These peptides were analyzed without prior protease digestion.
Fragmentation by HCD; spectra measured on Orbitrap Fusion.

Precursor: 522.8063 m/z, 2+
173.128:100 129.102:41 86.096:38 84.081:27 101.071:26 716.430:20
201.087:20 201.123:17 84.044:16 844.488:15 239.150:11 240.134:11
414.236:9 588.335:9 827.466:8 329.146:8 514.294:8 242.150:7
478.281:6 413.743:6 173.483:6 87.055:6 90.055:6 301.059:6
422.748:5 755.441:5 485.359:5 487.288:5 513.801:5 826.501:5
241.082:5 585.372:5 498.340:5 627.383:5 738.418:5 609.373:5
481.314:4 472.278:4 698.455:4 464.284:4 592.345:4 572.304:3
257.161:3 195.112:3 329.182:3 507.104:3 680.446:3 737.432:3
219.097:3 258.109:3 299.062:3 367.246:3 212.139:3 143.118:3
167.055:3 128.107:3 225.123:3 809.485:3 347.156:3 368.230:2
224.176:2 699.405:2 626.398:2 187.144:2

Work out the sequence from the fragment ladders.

In neutral form, the 2+ precursor at m/z 522.8063 has a mass of 1043.598 Da.

The y-ion series, read from the C-terminus, with a start of 19.018 (water plus a proton):
y1 90.055: +71.037 = A
y2 219.097: +129.042 = E
y3 347.156: +128.059 = Q
y5 588.335: +241.179 = a mass that would fit K + L/I
y6 716.430: +128.095 = K
y7 844.488: +128.058 = Q
Step from the final y ion to the whole peptide (MH+): 200.12 = a mass that would fit L/I + S, or T + V

With a proton (1.007) as the starting point, the b ladder from the N-terminus reads:
b2 201.123: +200.116 = a mass that would fit L/I + S, or T + V
b3 329.182: +128.059 = Q
b5 585.372: +256.190 = maybe K + K
b6 698.455: +113.083 = L/I
Beyond the last b ion, up to the whole peptide (MH+, less water): 328.14 = an unresolved gap

b 585.372 plus y 588.335 differs from the neutral mass plus two protons by 128.09 = K

Combined: [200.116]QKKLQEA. These steps give only the mass of each gap. Read L as L or I.

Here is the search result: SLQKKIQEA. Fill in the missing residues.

200.116 = SL (calculated 200.116)
Its calculated mass is 1043.598 Da, and the precursor gives 1043.598.

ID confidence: 0.99
Fragment assignments: {"imm. E-H2O": 84.044, "imm. K-NH3": 84.081, "imm. L/I": 86.096, "y1": 90.055, "imm. Q": 101.071, "a2": 173.128, "y2-H2O": 201.087, "b2": 201.123, "y2": 219.097, "internal LQ": 242.150, "internal QK": 257.161, "internal QE": 258.109, "y3-H2O": 329.146, "b3": 329.182, "y3": 347.156, "y7-H2O 2+": 413.743, "y7-NH3 2+": 414.236, "y7 2+": 422.748, "b8 2+": 478.281, "internal LQKK": 498.340, "precursor-H2O 2+": 513.801, "precursor-NH3 2+": 514.294, "b5": 585.372, "y5": 588.335, "b6-H2O": 680.446, "b6": 698.455, "y6-NH3": 699.405, "y6": 716.430, "b7-NH3": 809.485, "y7-NH3": 827.466, "y7": 844.488}